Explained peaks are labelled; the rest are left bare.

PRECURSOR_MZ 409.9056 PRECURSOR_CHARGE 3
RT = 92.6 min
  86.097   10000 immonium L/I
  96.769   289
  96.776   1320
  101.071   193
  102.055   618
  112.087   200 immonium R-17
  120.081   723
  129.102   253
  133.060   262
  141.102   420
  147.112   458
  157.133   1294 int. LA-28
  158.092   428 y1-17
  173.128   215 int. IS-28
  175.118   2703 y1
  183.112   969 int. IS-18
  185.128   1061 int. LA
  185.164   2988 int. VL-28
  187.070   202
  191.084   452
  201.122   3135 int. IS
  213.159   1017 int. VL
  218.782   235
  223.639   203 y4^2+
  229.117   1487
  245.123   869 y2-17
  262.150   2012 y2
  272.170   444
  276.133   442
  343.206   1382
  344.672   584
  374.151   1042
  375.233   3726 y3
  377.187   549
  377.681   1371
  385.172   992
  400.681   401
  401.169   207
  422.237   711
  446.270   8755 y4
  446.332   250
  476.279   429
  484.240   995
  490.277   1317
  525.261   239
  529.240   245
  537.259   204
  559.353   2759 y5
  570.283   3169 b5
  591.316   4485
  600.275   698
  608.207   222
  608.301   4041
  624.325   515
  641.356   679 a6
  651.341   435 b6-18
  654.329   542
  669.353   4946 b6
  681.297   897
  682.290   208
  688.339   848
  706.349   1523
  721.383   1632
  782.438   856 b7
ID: KPTGE(cam)VLAISR
Probability: 0.30
Also possible: K(cam)PTGEVLAISR (prob. 0.20); (cam)-KPTGEVLAISR (prob. 0.05)
The doubt is over which residue is modified.

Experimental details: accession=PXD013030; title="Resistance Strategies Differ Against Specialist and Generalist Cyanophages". The digesting enzyme was trypsin. Peptides were fragmented with HCD and the spectra were recorded on Q Exactive.